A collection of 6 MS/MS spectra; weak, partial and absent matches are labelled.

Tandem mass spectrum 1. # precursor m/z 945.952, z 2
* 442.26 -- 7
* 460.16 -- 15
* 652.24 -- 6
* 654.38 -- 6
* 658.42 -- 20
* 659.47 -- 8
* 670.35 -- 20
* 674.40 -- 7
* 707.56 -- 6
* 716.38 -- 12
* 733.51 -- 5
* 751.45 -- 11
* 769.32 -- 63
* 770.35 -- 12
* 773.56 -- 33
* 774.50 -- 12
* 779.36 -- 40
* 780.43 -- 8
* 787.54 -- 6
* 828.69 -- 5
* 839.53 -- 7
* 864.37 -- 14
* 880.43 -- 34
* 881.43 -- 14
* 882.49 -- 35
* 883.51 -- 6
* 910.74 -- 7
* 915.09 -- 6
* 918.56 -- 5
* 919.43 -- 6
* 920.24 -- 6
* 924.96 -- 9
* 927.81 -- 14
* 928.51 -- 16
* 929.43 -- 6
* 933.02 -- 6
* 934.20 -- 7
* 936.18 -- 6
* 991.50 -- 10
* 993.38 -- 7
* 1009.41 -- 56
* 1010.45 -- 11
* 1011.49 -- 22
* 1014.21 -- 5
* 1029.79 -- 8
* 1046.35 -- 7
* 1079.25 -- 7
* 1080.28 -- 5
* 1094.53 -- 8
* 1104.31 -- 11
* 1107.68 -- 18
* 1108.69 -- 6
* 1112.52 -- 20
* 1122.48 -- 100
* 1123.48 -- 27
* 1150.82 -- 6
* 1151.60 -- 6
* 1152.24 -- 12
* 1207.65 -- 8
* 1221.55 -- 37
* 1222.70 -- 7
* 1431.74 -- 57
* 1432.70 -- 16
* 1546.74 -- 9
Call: DGTADPIVIETPDSGEFK
Est. probability: 90%
Explained intensity: 69%
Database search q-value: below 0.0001
Order not shown by the fragments: D1-A4, P6-I7, P12-K18
Marked peaks:
* 442.26 -- 7 (b5-H2O)
* 460.16 -- 15 (b5)
* 652.24 -- 6 (b7-H2O)
* 654.38 -- 6 (?)
* 658.42 -- 20 (?)
* 659.47 -- 8 (?)
* 670.35 -- 20 (b7)
* 674.40 -- 7 (?)
* 707.56 -- 6 (?)
* 716.38 -- 12 (y13++)
* 733.51 -- 5 (?)
* 751.45 -- 11 (b8-H2O)
* 769.32 -- 63 (b8)
* 770.35 -- 12 (b8 iso1)
* 773.56 -- 33 (?)
* 774.50 -- 12 (?)
* 779.36 -- 40 (y7)
* 780.43 -- 8 (y7 iso1)
* 787.54 -- 6 (?)
* 828.69 -- 5 (?)
* 839.53 -- 7 (?)
* 864.37 -- 14 (b9-H2O)
* 880.43 -- 34 (y8)
* 881.43 -- 14 (y8 iso1)
* 882.49 -- 35 (b9)
* 883.51 -- 6 (b9 iso1)
* 910.74 -- 7 (?)
* 915.09 -- 6 (?)
* 918.56 -- 5 (?)
* 919.43 -- 6 (?)
* 920.24 -- 6 (?)
* 924.96 -- 9 (?)
* 927.81 -- 14 (?)
* 928.51 -- 16 (?)
* 929.43 -- 6 (?)
* 933.02 -- 6 (?)
* 934.20 -- 7 (?)
* 936.18 -- 6 (?)
* 991.50 -- 10 (y9-H2O)
* 993.38 -- 7 (b10-H2O)
* 1009.41 -- 56 (y9)
* 1010.45 -- 11 (y9 iso1)
* 1011.49 -- 22 (b10)
* 1014.21 -- 5 (?)
* 1029.79 -- 8 (?)
* 1046.35 -- 7 (?)
* 1079.25 -- 7 (?)
* 1080.28 -- 5 (?)
* 1094.53 -- 8 (b11-H2O)
* 1104.31 -- 11 (?)
* 1107.68 -- 18 (?)
* 1108.69 -- 6 (?)
* 1112.52 -- 20 (b11)
* 1122.48 -- 100 (y10)
* 1123.48 -- 27 (y10 iso1)
* 1150.82 -- 6 (?)
* 1151.60 -- 6 (?)
* 1152.24 -- 12 (?)
* 1207.65 -- 8 (?)
* 1221.55 -- 37 (y11)
* 1222.70 -- 7 (y11 iso1)
* 1431.74 -- 57 (y13)
* 1432.70 -- 16 (y13 iso1)
* 1546.74 -- 9 (y14)

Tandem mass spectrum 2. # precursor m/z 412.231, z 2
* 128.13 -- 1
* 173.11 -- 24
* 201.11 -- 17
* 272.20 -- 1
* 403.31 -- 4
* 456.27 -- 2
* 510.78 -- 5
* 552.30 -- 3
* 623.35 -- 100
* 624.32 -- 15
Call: SIAELYK
Est. probability: 60%
Other contenders: VTAELYK (confidence 30%)
Marked peaks, assuming the first:
* 128.13 -- 1 (?)
* 173.11 -- 24 (a2)
* 201.11 -- 17 (b2)
* 272.20 -- 1 (b3)
* 403.31 -- 4 (prec-H2O++)
* 456.27 -- 2 (?)
* 510.78 -- 5 (?)
* 552.30 -- 3 (y4)
* 623.35 -- 100 (y5)
* 624.32 -- 15 (y5 iso1)

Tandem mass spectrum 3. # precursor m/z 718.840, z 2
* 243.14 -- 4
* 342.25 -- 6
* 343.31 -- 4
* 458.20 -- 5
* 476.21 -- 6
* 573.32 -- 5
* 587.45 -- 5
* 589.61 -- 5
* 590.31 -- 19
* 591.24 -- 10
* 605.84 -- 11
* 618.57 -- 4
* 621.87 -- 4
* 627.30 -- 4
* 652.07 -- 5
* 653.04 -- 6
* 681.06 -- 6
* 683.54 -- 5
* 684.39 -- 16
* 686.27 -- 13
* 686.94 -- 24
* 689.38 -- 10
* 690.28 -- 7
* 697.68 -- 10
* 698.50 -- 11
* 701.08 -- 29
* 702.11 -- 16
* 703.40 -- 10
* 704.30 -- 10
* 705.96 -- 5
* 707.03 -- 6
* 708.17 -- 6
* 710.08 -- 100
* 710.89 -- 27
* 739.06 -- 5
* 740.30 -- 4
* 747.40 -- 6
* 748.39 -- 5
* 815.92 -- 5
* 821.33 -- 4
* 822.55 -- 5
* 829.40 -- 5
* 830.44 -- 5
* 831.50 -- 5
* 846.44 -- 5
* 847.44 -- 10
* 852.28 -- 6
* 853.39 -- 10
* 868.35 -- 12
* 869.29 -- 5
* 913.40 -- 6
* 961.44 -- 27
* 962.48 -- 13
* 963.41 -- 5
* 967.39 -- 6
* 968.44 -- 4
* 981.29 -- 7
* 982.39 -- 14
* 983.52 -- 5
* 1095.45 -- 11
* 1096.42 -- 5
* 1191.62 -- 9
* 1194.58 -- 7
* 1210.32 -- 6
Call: LINEVEEM[Oxidation]GGMAK
Est. probability: 60%
Other contenders: LINEVEEMGGM[Oxidation]AK (confidence 30%)
Marked peaks, assuming the first:
* 243.14 -- 4 (?)
* 342.25 -- 6 (?)
* 343.31 -- 4 (?)
* 458.20 -- 5 (?)
* 476.21 -- 6 (?)
* 573.32 -- 5 (?)
* 587.45 -- 5 (?)
* 589.61 -- 5 (?)
* 590.31 -- 19 (?)
* 591.24 -- 10 (?)
* 605.84 -- 11 (y11++)
* 618.57 -- 4 (?)
* 621.87 -- 4 (?)
* 627.30 -- 4 (?)
* 652.07 -- 5 (?)
* 653.04 -- 6 (?)
* 681.06 -- 6 (?)
* 683.54 -- 5 (?)
* 684.39 -- 16 (?)
* 686.27 -- 13 (?)
* 686.94 -- 24 (?)
* 689.38 -- 10 (?)
* 690.28 -- 7 (?)
* 697.68 -- 10 (?)
* 698.50 -- 11 (b6)
* 701.08 -- 29 (?)
* 702.11 -- 16 (?)
* 703.40 -- 10 (?)
* 704.30 -- 10 (?)
* 705.96 -- 5 (?)
* 707.03 -- 6 (?)
* 708.17 -- 6 (?)
* 710.08 -- 100 (prec-H2O++)
* 710.89 -- 27 (?)
* 739.06 -- 5 (?)
* 740.30 -- 4 (?)
* 747.40 -- 6 (?)
* 748.39 -- 5 (?)
* 815.92 -- 5 (?)
* 821.33 -- 4 (?)
* 822.55 -- 5 (?)
* 829.40 -- 5 (?)
* 830.44 -- 5 (?)
* 831.50 -- 5 (?)
* 846.44 -- 5 (?)
* 847.44 -- 10 (?)
* 852.28 -- 6 (?)
* 853.39 -- 10 (?)
* 868.35 -- 12 (y8)
* 869.29 -- 5 (y8 iso1)
* 913.40 -- 6 (?)
* 961.44 -- 27 (?)
* 962.48 -- 13 (?)
* 963.41 -- 5 (?)
* 967.39 -- 6 (y9)
* 968.44 -- 4 (y9 iso1)
* 981.29 -- 7 (?)
* 982.39 -- 14 (?)
* 983.52 -- 5 (?)
* 1095.45 -- 11 (?)
* 1096.42 -- 5 (?)
* 1191.62 -- 9 (a11)
* 1194.58 -- 7 (?)
* 1210.32 -- 6 (?)

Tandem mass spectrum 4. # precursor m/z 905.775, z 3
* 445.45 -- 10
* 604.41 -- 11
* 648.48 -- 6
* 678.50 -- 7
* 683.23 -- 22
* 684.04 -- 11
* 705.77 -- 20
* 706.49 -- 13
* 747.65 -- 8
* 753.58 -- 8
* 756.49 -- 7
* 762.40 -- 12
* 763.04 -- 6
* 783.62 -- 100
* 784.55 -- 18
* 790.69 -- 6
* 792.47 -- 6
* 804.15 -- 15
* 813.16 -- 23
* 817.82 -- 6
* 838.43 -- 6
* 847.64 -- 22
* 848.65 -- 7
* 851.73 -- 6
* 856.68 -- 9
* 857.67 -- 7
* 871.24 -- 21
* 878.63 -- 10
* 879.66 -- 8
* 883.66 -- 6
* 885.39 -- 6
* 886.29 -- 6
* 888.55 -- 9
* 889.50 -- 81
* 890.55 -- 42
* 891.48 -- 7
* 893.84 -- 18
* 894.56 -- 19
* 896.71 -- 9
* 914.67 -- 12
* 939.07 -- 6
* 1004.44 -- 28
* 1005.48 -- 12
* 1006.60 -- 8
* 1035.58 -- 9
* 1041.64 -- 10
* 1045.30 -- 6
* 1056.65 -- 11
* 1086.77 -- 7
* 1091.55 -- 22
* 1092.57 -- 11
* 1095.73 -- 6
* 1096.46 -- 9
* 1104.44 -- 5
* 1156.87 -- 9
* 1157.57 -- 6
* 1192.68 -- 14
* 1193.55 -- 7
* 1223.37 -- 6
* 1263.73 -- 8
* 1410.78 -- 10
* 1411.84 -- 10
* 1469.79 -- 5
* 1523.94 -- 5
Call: DISPDGTHIVDLFLTSDPSTSINDR
Est. probability: 99%
Explained intensity: 53%
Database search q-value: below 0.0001
Order not shown by the fragments: D1-V10, S19-T20, S21-I22, N23-R25
Marked peaks:
* 445.45 -- 10 (y8++)
* 604.41 -- 11 (y5)
* 648.48 -- 6 (?)
* 678.50 -- 7 (?)
* 683.23 -- 22 (?)
* 684.04 -- 11 (?)
* 705.77 -- 20 (?)
* 706.49 -- 13 (?)
* 747.65 -- 8 (?)
* 753.58 -- 8 (b14-H2O++)
* 756.49 -- 7 (?)
* 762.40 -- 12 (b14++)
* 763.04 -- 6 (?)
* 783.62 -- 100 (y14++)
* 784.55 -- 18 (?)
* 790.69 -- 6 (?)
* 792.47 -- 6 (y7)
* 804.15 -- 15 (b15-H2O++)
* 813.16 -- 23 (b15++)
* 817.82 -- 6 (?)
* 838.43 -- 6 (?)
* 847.64 -- 22 (b16-H2O++)
* 848.65 -- 7 (?)
* 851.73 -- 6 (?)
* 856.68 -- 9 (b16++)
* 857.67 -- 7 (?)
* 871.24 -- 21 (?)
* 878.63 -- 10 (?)
* 879.66 -- 8 (?)
* 883.66 -- 6 (?)
* 885.39 -- 6 (?)
* 886.29 -- 6 (?)
* 888.55 -- 9 (?)
* 889.50 -- 81 (y8)
* 890.55 -- 42 (?)
* 891.48 -- 7 (?)
* 893.84 -- 18 (?)
* 894.56 -- 19 (?)
* 896.71 -- 9 (?)
* 914.67 -- 12 (?)
* 939.07 -- 6 (?)
* 1004.44 -- 28 (y9)
* 1005.48 -- 12 (y9 iso1)
* 1006.60 -- 8 (?)
* 1035.58 -- 9 (b10)
* 1041.64 -- 10 (?)
* 1045.30 -- 6 (?)
* 1056.65 -- 11 (b20++)
* 1086.77 -- 7 (?)
* 1091.55 -- 22 (y10)
* 1092.57 -- 11 (y10 iso1)
* 1095.73 -- 6 (?)
* 1096.46 -- 9 (?)
* 1104.44 -- 5 (?)
* 1156.87 -- 9 (b22++)
* 1157.57 -- 6 (?)
* 1192.68 -- 14 (y11)
* 1193.55 -- 7 (y11 iso1)
* 1223.37 -- 6 (?)
* 1263.73 -- 8 (b12)
* 1410.78 -- 10 (b13)
* 1411.84 -- 10 (b13 iso1)
* 1469.79 -- 5 (?)
* 1523.94 -- 5 (b14)

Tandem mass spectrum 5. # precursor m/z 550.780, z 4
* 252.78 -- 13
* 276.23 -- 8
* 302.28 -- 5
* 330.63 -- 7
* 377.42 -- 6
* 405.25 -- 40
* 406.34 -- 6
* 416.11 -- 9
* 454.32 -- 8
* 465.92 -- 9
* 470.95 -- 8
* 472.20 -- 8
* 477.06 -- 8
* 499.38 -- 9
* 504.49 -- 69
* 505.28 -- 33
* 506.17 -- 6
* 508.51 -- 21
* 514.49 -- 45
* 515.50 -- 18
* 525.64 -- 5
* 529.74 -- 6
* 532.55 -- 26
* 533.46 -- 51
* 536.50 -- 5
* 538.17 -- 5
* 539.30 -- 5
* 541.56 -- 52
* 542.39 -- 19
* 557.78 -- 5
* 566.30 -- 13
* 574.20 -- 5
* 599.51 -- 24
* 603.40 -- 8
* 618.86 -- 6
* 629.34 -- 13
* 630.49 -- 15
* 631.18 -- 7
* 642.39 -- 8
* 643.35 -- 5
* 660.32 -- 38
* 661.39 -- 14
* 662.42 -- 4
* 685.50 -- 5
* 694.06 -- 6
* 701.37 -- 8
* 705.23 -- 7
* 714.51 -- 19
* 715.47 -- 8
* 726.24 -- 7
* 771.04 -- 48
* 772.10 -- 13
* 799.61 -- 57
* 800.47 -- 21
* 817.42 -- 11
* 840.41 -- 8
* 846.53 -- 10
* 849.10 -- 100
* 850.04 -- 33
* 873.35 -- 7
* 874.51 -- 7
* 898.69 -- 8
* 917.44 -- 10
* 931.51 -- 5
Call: FYIDKHC[Carbamidomethyl]HPQTIGVVETR
Est. probability: 99%
Explained intensity: 54%
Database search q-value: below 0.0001
Order not shown by the fragments: F1-D4, K5-C7, H8-Q10, T17-R18
Marked peaks:
* 252.78 -- 13 (y4++)
* 276.23 -- 8 (y2)
* 302.28 -- 5 (y5++)
* 330.63 -- 7 (?)
* 377.42 -- 6 (?)
* 405.25 -- 40 (y3)
* 406.34 -- 6 (?)
* 416.11 -- 9 (?)
* 454.32 -- 8 (?)
* 465.92 -- 9 (?)
* 470.95 -- 8 (?)
* 472.20 -- 8 (?)
* 477.06 -- 8 (?)
* 499.38 -- 9 (?)
* 504.49 -- 69 (y4)
* 505.28 -- 33 (?)
* 506.17 -- 6 (?)
* 508.51 -- 21 (?)
* 514.49 -- 45 (b12+++)
* 515.50 -- 18 (?)
* 525.64 -- 5 (?)
* 529.74 -- 6 (?)
* 532.55 -- 26 (?)
* 533.46 -- 51 (b13+++)
* 536.50 -- 5 (?)
* 538.17 -- 5 (?)
* 539.30 -- 5 (b4)
* 541.56 -- 52 (?)
* 542.39 -- 19 (?)
* 557.78 -- 5 (?)
* 566.30 -- 13 (?)
* 574.20 -- 5 (?)
* 599.51 -- 24 (b15+++ or b9++)
* 603.40 -- 8 (y5)
* 618.86 -- 6 (y11++)
* 629.34 -- 13 (?)
* 630.49 -- 15 (?)
* 631.18 -- 7 (?)
* 642.39 -- 8 (y6-H2O or b16+++)
* 643.35 -- 5 (?)
* 660.32 -- 38 (y6)
* 661.39 -- 14 (y6 iso1)
* 662.42 -- 4 (?)
* 685.50 -- 5 (?)
* 694.06 -- 6 (?)
* 701.37 -- 8 (?)
* 705.23 -- 7 (?)
* 714.51 -- 19 (b11++)
* 715.47 -- 8 (?)
* 726.24 -- 7 (?)
* 771.04 -- 48 (b12++)
* 772.10 -- 13 (?)
* 799.61 -- 57 (b13++)
* 800.47 -- 21 (?)
* 817.42 -- 11 (?)
* 840.41 -- 8 (?)
* 846.53 -- 10 (?)
* 849.10 -- 100 (b14++)
* 850.04 -- 33 (?)
* 873.35 -- 7 (?)
* 874.51 -- 7 (y8)
* 898.69 -- 8 (b15++)
* 917.44 -- 10 (?)
* 931.51 -- 5 (?)

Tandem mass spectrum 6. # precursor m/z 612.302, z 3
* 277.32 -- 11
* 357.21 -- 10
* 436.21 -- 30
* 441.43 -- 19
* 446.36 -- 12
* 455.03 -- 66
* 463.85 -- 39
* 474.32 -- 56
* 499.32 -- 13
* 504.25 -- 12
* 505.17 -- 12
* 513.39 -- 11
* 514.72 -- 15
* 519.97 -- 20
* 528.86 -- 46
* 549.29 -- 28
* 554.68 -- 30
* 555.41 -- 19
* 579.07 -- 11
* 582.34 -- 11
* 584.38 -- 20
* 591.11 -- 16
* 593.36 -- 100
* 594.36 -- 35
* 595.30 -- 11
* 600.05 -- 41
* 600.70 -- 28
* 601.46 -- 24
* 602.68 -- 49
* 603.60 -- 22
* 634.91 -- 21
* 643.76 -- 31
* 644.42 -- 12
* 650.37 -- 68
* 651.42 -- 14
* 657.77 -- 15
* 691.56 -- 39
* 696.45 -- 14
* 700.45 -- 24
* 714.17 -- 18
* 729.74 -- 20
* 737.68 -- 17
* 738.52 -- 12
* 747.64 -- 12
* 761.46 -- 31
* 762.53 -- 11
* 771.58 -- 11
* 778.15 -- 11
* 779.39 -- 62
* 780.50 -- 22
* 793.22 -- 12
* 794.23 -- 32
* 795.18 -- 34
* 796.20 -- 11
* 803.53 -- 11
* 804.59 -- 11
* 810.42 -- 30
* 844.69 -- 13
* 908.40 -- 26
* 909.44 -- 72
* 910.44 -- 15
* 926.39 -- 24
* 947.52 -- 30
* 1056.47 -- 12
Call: SEIHLTEVFETIC[Carbamidomethyl]EK
Est. probability: 99%
Explained intensity: 45%
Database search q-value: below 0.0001
Order not shown by the fragments: S1-E7, C13-K15
Marked peaks:
* 277.32 -- 11 (?)
* 357.21 -- 10 (?)
* 436.21 -- 30 (y3)
* 441.43 -- 19 (?)
* 446.36 -- 12 (b8-H2O++)
* 455.03 -- 66 (?)
* 463.85 -- 39 (y7++)
* 474.32 -- 56 (?)
* 499.32 -- 13 (?)
* 504.25 -- 12 (?)
* 505.17 -- 12 (?)
* 513.39 -- 11 (y8++)
* 514.72 -- 15 (?)
* 519.97 -- 20 (b9-H2O++)
* 528.86 -- 46 (b9++)
* 549.29 -- 28 (y4)
* 554.68 -- 30 (?)
* 555.41 -- 19 (?)
* 579.07 -- 11 (?)
* 582.34 -- 11 (?)
* 584.38 -- 20 (b10-H2O++)
* 591.11 -- 16 (?)
* 593.36 -- 100 (b10++)
* 594.36 -- 35 (?)
* 595.30 -- 11 (?)
* 600.05 -- 41 (?)
* 600.70 -- 28 (?)
* 601.46 -- 24 (?)
* 602.68 -- 49 (?)
* 603.60 -- 22 (?)
* 634.91 -- 21 (b11-H2O++)
* 643.76 -- 31 (b11++)
* 644.42 -- 12 (?)
* 650.37 -- 68 (y5)
* 651.42 -- 14 (y5 iso1)
* 657.77 -- 15 (?)
* 691.56 -- 39 (b12-H2O++)
* 696.45 -- 14 (?)
* 700.45 -- 24 (b12++)
* 714.17 -- 18 (?)
* 729.74 -- 20 (?)
* 737.68 -- 17 (?)
* 738.52 -- 12 (?)
* 747.64 -- 12 (?)
* 761.46 -- 31 (?)
* 762.53 -- 11 (?)
* 771.58 -- 11 (b13-H2O++)
* 778.15 -- 11 (?)
* 779.39 -- 62 (y6)
* 780.50 -- 22 (?)
* 793.22 -- 12 (?)
* 794.23 -- 32 (?)
* 795.18 -- 34 (?)
* 796.20 -- 11 (?)
* 803.53 -- 11 (?)
* 804.59 -- 11 (?)
* 810.42 -- 30 (b7)
* 844.69 -- 13 (?)
* 908.40 -- 26 (?)
* 909.44 -- 72 (b8)
* 910.44 -- 15 (b8 iso1)
* 926.39 -- 24 (y7)
* 947.52 -- 30 (?)
* 1056.47 -- 12 (b9)

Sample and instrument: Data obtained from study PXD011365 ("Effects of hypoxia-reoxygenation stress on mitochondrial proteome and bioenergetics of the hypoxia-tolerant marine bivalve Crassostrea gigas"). The sample material stems from Magallana gigas. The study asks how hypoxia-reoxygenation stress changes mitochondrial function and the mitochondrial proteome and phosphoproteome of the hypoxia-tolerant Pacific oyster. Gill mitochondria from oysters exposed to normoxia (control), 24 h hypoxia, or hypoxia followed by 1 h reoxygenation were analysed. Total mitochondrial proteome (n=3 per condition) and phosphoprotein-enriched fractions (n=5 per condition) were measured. Peptides were generated by digestion with trypsin. The fragment scans are low resolution (about ±0.5 m/z).